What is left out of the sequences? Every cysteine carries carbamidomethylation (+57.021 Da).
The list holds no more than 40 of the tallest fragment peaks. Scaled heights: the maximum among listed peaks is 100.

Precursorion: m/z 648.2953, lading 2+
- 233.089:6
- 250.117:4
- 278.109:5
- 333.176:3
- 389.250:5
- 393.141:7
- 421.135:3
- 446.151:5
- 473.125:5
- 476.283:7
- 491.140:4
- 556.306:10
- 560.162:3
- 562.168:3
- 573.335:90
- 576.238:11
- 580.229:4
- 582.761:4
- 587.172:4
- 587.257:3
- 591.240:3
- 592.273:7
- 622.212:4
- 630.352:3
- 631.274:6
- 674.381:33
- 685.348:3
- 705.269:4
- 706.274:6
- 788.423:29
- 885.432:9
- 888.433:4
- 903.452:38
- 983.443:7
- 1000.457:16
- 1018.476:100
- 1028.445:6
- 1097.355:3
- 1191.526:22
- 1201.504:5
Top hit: NYDDNTPSTIR
How sure: almost certain, 99%
Alternatives: none
Modified residues: none; Calculated mass: 1294.5790 Da; Explained intensity: 73%; Bond coverage: 7 of 10; Measured neutral mass: 1294.576 Da; Stretches of unproven order: N1-Y2, T9-R11
Explained peaks: 250.12 = a2; 389.25 = y3; 393.14 = b3; 446.15 = int(DDNT); 476.28 = y4; 491.14 = b4-NH3; 556.31 = y5-NH3; 573.34 = y5; 582.76 = y10-NH3++; 622.21 = b5; 674.38 = y6; 788.42 = y7; 885.43 = y8-H2O; 903.45 = y8; 1000.46 = y9-H2O; 1018.48 = y9

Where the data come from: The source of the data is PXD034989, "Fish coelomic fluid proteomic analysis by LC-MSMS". For digestion, trypsin was used. The data come from timsTOF Pro.